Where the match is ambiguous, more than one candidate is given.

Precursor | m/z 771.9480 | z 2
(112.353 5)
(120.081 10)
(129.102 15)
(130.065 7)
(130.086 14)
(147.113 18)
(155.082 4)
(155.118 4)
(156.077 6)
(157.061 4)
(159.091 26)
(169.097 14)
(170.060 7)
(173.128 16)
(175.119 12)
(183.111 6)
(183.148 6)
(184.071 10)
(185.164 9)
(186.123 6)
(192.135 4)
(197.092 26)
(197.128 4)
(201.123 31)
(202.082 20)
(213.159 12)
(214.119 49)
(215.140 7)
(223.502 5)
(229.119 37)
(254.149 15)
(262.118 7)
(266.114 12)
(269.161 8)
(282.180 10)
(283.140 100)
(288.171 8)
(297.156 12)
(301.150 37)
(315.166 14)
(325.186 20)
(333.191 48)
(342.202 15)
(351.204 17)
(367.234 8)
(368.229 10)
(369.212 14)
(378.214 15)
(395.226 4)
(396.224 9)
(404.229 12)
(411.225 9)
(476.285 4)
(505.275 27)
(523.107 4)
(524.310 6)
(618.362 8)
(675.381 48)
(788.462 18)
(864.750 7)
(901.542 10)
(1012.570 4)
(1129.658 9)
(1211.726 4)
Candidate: VNSIVELLGLTAWK (0.99)
Modified residues: none | Elemental formula: C72H119N17O20 | Calculated monoisotopic mass: 1541.8817 Da | Explained intensity: 71% | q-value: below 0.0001 | Protein: ABC transporter family protein (BG04_4814, A0A0B6AJS5) | Protein positions: 128-141 | Organism: Priestia megaterium | Precursor neutral mass: 1541.881 Da | Residues whose order the peaks leave open: V1-N2, V5-E6
Fragment matches: 147.113 -> y1, 333.191 -> y2, 404.229 -> y3, 505.275 -> y4, 618.362 -> y5, 675.381 -> y6, 788.462 -> y7, 901.542 -> y8, 1129.658 -> y10, 214.119 -> b2, 301.150 -> b3, 129.102 -> y1-H2O, 130.086 -> y1-NH3, 1012.570 -> y9-H2O, 197.092 -> b2-NH3, 283.140 -> b3-H2O, 396.224 -> b4-H2O, 186.123 -> a2, 173.128 -> internal SI-CO, 183.111 -> internal SI-H2O, 184.071 -> internal NS-H2O, 185.164 -> internal IV-CO, 197.128 -> internal LT-H2O, 201.123 -> internal SI, 202.082 -> internal NS, 213.159 -> internal IV, 215.140 -> internal LT, 229.119 -> internal VE, 297.156 -> internal NSI-H2O, 315.166 -> internal NSI, 342.202 -> internal IVE, 159.091 -> W immonium

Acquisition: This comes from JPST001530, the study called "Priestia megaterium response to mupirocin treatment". The biological source of the sample is Priestia megaterium NBRC 15308 = ATCC 14581. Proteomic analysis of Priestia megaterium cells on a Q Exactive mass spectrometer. Conditions of this sample: strain: NBRC 15308 (ATCC 14581). Enzyme used for proteolysis: trypsin. Which instrument? Q Exactive.